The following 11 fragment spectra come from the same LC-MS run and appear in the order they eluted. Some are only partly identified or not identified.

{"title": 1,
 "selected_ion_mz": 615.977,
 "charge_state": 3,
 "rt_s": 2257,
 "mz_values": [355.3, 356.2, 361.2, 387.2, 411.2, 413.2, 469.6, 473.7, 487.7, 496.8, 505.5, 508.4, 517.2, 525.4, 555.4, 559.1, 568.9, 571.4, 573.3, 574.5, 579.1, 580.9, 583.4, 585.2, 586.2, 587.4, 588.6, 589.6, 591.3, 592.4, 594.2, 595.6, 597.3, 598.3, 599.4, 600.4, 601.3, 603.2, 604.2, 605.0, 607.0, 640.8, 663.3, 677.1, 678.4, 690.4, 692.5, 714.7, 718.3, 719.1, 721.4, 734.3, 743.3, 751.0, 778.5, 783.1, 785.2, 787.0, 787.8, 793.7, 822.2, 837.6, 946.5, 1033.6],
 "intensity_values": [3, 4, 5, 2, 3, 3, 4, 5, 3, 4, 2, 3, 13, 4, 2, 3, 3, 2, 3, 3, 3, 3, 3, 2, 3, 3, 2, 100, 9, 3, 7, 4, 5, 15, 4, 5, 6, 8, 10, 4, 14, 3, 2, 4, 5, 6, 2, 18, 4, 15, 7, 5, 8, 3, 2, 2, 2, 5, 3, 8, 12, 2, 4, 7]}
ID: C(cam)LHPLASETFVSK(cam)DGK
Chance of being right: 0.40
Lower-ranked matches: C(cam)LHPLASETFVSKD(cam)GK (prob. 0.25); C(cam)LHPLASETFVSKDGK(cam) (prob. 0.05)
Fragment annotation (best match):
m/z 411.2: b3
m/z 591.3: y5
m/z 592.4: y5+i
m/z 603.2: b5-H2O
m/z 604.2: y11-H2O^2 or b5-NH3
m/z 690.4: y6
m/z 822.2: b14^2

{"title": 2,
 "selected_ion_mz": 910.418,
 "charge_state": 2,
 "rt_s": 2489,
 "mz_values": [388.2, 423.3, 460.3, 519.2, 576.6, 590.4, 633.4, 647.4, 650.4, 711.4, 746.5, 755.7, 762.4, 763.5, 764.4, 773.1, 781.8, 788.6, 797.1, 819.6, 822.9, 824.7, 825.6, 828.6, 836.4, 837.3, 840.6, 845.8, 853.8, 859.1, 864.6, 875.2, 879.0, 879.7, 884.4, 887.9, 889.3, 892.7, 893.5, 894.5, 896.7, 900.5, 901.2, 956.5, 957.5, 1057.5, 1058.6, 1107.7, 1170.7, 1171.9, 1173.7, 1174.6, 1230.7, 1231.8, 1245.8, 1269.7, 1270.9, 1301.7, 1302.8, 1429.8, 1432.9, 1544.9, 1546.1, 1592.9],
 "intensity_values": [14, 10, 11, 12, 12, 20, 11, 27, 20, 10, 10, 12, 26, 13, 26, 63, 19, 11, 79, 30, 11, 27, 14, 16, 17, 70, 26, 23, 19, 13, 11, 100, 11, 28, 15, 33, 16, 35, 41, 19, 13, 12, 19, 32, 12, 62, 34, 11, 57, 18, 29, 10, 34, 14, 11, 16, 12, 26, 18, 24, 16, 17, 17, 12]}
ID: NIC(cam)YVITH(cam)GDAKDQE
Chance of being right: 0.50
Lower-ranked matches: NIC(cam)YVITHGD(cam)AKDQE (prob. 0.20)
Fragment annotation (best match):
m/z 388.2: b3
m/z 519.2: y4
m/z 590.4: y5
m/z 633.4: b5-NH3
m/z 650.4: b5
m/z 746.5: b6-NH3
m/z 762.4: y7
m/z 763.5: b6
m/z 773.1: b13^2
m/z 797.1: y13^2
m/z 837.3: b14^2
m/z 853.8: y14^2
m/z 864.6: b7
m/z 956.5: y8
m/z 957.5: y8+i
m/z 1057.5: y9
m/z 1170.7: y10
m/z 1171.9: y10+i
m/z 1230.7: b10
m/z 1231.8: b10+i
m/z 1269.7: y11
m/z 1270.9: y11+i
m/z 1301.7: b11
m/z 1302.8: b11+i
m/z 1429.8: b12
m/z 1432.9: y12
m/z 1544.9: b13
m/z 1592.9: y13

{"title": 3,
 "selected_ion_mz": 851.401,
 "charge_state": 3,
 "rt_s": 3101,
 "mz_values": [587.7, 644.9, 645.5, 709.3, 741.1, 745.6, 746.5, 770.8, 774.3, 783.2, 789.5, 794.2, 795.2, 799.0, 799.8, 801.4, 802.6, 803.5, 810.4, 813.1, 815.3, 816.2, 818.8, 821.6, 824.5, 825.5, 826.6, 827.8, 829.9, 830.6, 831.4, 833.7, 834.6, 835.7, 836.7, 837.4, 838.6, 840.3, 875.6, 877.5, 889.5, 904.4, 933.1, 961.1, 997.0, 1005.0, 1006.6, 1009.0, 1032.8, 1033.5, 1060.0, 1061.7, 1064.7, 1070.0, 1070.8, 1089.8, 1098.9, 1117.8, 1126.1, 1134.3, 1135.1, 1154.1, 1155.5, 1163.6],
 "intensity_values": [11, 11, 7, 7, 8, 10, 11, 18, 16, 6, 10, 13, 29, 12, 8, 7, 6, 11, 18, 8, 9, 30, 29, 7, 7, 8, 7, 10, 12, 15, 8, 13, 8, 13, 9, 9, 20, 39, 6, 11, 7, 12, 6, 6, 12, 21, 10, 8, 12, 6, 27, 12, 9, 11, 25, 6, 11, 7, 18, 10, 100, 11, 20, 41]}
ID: (cam)-VKEMTERLEDEEEMNAELTAK
Chance of being right: 0.25
Lower-ranked matches: VK(cam)EMTERLEDEEEMNAELTAK (prob. 0.20); VKEMTE(cam)RLEDEEEMNAELTAK (prob. 0.10); VKE(cam)MTERLEDEEEMNAELTAK (prob. 0.05)
Fragment annotation (best match):
m/z 644.9: b10^2
m/z 709.3: b11^2
m/z 746.5: y7
m/z 838.6: b13^2
m/z 877.5: y8
m/z 889.5: y15^2
m/z 961.1: b15^2
m/z 1006.6: y9
m/z 1070.0: y18^2

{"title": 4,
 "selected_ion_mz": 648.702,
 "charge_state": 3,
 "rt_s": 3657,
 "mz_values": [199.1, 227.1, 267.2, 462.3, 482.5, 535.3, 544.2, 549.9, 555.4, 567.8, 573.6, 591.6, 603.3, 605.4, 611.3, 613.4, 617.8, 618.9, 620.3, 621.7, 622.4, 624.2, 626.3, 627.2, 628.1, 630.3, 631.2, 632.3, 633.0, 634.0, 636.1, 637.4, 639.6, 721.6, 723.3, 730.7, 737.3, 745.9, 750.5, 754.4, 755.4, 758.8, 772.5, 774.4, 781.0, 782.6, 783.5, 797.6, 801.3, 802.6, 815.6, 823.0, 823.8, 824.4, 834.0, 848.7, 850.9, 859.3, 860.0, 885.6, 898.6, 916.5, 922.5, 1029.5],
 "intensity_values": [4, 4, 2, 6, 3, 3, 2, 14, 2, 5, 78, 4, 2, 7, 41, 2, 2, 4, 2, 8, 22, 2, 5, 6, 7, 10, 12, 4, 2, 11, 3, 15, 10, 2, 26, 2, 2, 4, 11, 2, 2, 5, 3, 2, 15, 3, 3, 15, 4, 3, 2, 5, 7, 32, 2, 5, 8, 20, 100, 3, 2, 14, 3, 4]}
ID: unassigned

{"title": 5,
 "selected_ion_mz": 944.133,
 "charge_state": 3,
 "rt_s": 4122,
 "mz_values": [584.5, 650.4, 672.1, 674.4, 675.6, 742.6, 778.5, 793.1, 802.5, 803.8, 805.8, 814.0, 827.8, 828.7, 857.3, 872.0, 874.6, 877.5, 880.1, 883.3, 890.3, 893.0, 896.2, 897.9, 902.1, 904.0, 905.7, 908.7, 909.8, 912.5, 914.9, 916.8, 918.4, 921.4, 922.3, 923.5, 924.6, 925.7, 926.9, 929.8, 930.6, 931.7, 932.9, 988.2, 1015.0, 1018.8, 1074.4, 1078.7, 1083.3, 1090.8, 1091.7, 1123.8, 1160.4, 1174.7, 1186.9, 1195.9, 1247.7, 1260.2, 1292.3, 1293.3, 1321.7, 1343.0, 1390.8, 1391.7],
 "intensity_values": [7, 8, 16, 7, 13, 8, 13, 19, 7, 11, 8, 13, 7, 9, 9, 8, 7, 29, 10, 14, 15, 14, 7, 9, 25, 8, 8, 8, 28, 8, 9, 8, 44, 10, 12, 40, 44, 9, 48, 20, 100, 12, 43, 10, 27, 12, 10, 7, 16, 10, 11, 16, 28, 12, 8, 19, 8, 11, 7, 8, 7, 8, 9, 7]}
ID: ALQEAHQQALDDLQAEEDKVNTLTK, carrying a sodium ion in place of a proton (+21.982 Da) at an undetermined site
Chance of being right: 0.40
Lower-ranked matches: nothing close
Fragment annotation:
m/z 650.4: b6
m/z 672.1: b12^2
m/z 675.6: y6
m/z 778.5: b7
m/z 802.5: y14^2
m/z 803.8: y7
m/z 827.8: b15^2
m/z 918.4: y8
m/z 1078.7: b19^2
m/z 1090.8: b10 or y19^2
m/z 1247.7: y11
m/z 1292.3: b23^2
m/z 1343.0: b24^2

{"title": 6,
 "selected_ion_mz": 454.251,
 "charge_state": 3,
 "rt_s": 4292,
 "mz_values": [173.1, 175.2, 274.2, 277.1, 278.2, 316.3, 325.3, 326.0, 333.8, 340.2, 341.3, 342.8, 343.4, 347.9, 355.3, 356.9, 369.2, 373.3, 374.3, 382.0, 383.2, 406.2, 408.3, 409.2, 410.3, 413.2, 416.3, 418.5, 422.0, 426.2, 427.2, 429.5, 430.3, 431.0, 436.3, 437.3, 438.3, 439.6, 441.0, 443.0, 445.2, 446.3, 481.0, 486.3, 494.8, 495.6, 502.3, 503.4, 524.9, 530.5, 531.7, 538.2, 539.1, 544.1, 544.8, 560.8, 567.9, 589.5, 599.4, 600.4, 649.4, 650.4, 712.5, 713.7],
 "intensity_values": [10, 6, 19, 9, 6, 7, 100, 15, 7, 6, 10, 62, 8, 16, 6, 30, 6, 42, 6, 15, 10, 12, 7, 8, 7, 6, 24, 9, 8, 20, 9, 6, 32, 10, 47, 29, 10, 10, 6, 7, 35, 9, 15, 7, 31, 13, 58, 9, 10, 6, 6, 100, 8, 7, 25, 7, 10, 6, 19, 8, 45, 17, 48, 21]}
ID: GFH(cam)SLIFEVVR
Chance of being right: 0.45
Lower-ranked matches: (cam)-GFHSLIFEVVR (prob. 0.25)
Fragment annotation (best match):
m/z 175.2: y1
m/z 274.2: y2
m/z 316.3: y5-H2O^2
m/z 325.3: y5^2
m/z 347.9: b6-H2O^2
m/z 355.3: y3-H2O
m/z 356.9: b6^2
m/z 373.3: y3
m/z 374.3: y3+i
m/z 382.0: y6^2
m/z 430.3: b7^2
m/z 486.3: b4
m/z 494.8: b8^2
m/z 502.3: y4
m/z 503.4: y4+i
m/z 599.4: b5
m/z 600.4: b5+i
m/z 649.4: y5
m/z 650.4: y5+i
m/z 712.5: b6
m/z 713.7: b6+i

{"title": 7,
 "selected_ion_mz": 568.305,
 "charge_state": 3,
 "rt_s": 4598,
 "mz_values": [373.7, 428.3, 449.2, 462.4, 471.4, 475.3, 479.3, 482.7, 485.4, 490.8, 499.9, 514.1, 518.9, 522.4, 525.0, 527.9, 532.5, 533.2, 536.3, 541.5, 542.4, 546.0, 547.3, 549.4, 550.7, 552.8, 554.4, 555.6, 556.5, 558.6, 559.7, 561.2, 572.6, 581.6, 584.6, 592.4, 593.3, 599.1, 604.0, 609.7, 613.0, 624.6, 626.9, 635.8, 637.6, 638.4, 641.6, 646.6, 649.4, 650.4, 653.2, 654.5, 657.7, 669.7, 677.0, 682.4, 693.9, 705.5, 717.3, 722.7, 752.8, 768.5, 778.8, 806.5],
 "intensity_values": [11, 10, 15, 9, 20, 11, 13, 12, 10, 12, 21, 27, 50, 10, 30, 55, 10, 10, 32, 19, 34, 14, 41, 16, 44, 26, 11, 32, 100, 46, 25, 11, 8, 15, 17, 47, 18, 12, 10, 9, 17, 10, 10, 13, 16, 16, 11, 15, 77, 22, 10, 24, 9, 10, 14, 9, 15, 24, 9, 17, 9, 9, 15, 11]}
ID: (cam)-LKGADPEETILNAFK
Chance of being right: 0.25
Lower-ranked matches: LK(cam)GADPEETILNAFK (prob. 0.20); LKGADPE(cam)ETILNAFK (prob. 0.15); LKGAD(cam)PEETILNAFK (prob. 0.10)
Fragment annotation (best match):
m/z 449.2: b8^2
m/z 479.3: y4
m/z 499.9: b9^2
m/z 542.4: b5
m/z 556.5: b10^2
m/z 581.6: y10^2
m/z 592.4: y5
m/z 593.3: y5+i
m/z 613.0: b11^2
m/z 705.5: y6 or b13^2
m/z 768.5: b7
m/z 806.5: y7

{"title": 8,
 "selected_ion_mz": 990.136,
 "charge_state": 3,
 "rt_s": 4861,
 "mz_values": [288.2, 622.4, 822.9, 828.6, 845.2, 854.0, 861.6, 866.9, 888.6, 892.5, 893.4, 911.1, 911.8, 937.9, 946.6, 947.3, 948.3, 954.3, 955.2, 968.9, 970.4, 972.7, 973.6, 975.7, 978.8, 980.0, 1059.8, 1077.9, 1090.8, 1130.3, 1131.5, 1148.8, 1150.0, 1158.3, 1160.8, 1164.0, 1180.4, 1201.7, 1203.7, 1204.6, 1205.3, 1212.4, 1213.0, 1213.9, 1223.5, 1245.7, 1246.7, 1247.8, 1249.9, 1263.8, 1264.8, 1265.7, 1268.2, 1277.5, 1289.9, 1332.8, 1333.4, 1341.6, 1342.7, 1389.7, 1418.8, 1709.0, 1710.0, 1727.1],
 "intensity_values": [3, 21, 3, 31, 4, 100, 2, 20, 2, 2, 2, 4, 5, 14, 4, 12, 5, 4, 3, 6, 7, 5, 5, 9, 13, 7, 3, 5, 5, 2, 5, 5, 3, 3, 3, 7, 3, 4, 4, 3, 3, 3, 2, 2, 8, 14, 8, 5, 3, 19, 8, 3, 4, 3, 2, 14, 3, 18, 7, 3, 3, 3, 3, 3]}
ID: ELEDRFASEANGYQDN(deam)IARLEEEIR
Chance of being right: 0.60
Lower-ranked matches: ELEDRFASEAN(deam)GYQDNIARLEEEIR (prob. 0.10); ELEDRFASEANGYQ(deam)DNIARLEEEIR (prob. 0.05)
Fragment annotation (best match):
m/z 288.2: y2
m/z 622.4: y10^2
m/z 854.0: y14^2
m/z 861.6: b7
m/z 866.9: y22^3
m/z 911.1: y15^2
m/z 937.9: y16-H2O^2 or y16-NH3^2
m/z 946.6: y16^2
m/z 947.3: y24^3
m/z 1131.5: b10-NH3
m/z 1245.7: b11-NH3
m/z 1246.7: b11-NH3+i
m/z 1341.6: b23^2 or y11-NH3

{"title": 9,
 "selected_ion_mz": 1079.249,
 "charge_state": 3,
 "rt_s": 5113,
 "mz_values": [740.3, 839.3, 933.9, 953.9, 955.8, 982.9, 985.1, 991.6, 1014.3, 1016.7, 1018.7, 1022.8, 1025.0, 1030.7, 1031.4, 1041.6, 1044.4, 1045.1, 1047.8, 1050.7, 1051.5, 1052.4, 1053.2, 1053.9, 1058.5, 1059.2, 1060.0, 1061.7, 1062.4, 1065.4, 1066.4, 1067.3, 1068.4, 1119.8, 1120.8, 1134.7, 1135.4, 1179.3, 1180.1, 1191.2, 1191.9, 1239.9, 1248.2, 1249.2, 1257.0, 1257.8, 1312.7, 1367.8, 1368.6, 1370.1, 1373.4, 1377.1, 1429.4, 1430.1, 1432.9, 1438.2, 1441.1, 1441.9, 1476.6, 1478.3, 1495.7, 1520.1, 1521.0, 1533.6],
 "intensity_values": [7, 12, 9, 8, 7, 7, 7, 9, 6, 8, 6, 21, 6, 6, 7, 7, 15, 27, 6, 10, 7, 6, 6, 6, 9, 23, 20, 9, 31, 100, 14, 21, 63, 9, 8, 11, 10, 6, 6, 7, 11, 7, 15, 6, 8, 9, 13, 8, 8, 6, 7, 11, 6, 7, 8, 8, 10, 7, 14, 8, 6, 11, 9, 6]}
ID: K(carb)IAEQELLDASERVQLLHTQNTSLINTK
Chance of being right: 0.35
Lower-ranked matches: (carb)-KIAEQELLDASERVQLLHTQNTSLINTK (prob. 0.05)
Fragment annotation (best match):
m/z 933.9: b16^2 or y16^2
m/z 1018.7: y9
m/z 1041.6: y18^2
m/z 1059.2: b18^2
m/z 1065.4: b9-H2O
m/z 1066.4: b9-H2O+i
m/z 1119.8: y10
m/z 1120.8: y10+i
m/z 1134.7: y20^2
m/z 1191.2: y21^2
m/z 1248.2: y22^2
m/z 1312.7: y23^2
m/z 1441.1: y25^2
m/z 1476.6: y26^2

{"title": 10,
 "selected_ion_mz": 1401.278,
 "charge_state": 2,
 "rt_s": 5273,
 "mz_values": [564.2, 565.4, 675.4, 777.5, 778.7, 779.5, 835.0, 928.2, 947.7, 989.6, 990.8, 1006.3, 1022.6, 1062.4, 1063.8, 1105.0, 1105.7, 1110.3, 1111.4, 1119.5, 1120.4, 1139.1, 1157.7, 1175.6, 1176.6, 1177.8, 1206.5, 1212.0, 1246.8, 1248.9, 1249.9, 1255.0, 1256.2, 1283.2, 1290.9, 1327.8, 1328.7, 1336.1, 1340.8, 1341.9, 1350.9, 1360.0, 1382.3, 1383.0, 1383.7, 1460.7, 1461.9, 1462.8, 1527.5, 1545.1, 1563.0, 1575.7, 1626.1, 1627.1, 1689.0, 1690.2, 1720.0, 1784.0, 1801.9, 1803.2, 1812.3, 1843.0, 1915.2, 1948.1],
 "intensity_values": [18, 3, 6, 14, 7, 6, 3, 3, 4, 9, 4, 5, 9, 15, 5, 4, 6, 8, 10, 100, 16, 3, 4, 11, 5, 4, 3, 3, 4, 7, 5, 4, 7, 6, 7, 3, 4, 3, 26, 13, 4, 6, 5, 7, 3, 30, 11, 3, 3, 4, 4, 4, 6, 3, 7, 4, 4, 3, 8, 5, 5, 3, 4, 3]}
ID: VHVIDPPKIILDGLDADNTVTVIAGSK at M+1
Chance of being right: 0.99
Lower-ranked matches: nothing close
Fragment annotation:
m/z 564.2: b5
m/z 565.4: b5+i
m/z 675.4: y7
m/z 989.6: y10
m/z 990.8: y10+i
m/z 1119.5: y22^2
m/z 1157.7: y12-H2O
m/z 1175.6: y12
m/z 1340.8: b12
m/z 1341.9: b12+i
m/z 1460.7: y15
m/z 1461.9: y15+i
m/z 1575.7: y16
m/z 1626.1: b15
m/z 1627.1: b15+i
m/z 1689.0: y17
m/z 1801.9: y18
m/z 1915.2: y19

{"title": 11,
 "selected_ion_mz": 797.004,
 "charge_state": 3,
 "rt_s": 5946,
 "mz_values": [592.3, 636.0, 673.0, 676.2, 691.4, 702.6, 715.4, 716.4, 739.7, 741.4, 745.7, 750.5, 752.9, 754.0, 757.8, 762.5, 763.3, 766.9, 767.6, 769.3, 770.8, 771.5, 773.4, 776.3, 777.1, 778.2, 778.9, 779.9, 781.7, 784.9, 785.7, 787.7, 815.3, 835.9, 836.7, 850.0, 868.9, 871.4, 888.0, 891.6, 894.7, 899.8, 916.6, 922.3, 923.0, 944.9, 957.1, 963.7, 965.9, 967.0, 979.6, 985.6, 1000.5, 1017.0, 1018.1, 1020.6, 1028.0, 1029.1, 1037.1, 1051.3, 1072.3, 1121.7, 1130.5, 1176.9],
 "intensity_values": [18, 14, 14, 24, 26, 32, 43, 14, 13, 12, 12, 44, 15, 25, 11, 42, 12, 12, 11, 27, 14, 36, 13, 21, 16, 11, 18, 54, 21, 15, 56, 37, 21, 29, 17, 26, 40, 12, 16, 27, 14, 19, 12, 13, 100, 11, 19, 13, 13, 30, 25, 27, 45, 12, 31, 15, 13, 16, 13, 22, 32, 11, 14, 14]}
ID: MDADLSQLQTEVEEAVQEC(cam)R with a calcium ion in place of two protons (+37.947 Da) (unlocalised)
Chance of being right: 0.40
Lower-ranked matches: nothing close
Fragment annotation:
m/z 592.3: y4
m/z 636.0: b11^2
m/z 691.4: y5
m/z 762.5: y6
m/z 815.3: y13^2
m/z 850.0: b15^2
m/z 891.6: y7
m/z 899.8: b16^2
m/z 963.7: b17^2
m/z 1020.6: y8
m/z 1072.3: y18^2

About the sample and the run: This one is from Mus musculus. The sample: strain: C57BL/6J; material: soleus muscle; treatment: hindlimb unloading. The proteins had been digested by trypsin. Run on LTQ Orbitrap Elite. Fragment masses are of low resolution, good to about 0.5 m/z.